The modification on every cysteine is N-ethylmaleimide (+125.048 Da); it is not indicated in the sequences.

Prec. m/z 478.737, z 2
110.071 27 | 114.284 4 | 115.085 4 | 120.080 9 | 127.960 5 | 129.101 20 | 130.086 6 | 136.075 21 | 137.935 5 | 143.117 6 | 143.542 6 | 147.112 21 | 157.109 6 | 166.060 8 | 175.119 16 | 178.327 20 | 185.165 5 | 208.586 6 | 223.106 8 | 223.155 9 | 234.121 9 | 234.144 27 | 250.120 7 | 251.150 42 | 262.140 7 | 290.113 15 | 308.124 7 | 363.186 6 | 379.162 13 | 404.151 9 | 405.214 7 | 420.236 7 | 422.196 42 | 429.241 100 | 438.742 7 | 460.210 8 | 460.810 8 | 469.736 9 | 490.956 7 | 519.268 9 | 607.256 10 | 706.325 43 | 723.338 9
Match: LHVEDESK (prob. 0.98)
Monoisotopic mass: 955.4611 Da
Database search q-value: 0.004
Measured neutral mass: 955.459 Da
Order taken from the database: E4-D5
Explained peaks:
  706.325 y6
  422.196 y7^2
  251.150 b2
  234.144 y2
  110.071 Imm-H
  147.112 y1
  129.101 y1-H2O
  607.256 y5
  469.736 p-H2O^2
  223.155 a2
  130.086 y1-NH3
  363.186 y3

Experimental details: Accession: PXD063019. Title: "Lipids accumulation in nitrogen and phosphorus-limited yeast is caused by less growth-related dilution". Organisms in this study: Yarrowia lipolytica and Rhodotorula toruloides. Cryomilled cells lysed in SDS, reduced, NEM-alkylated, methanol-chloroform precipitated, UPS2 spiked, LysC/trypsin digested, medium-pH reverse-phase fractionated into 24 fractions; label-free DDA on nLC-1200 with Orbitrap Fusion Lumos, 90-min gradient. Experimental condition: strain: IFO0880; material: cells; method: label-free data-dependent acquisition, Orbitrap Fusion Lumos. The peptides come from proteins digested with trypsin. Fragmentation used: HCD.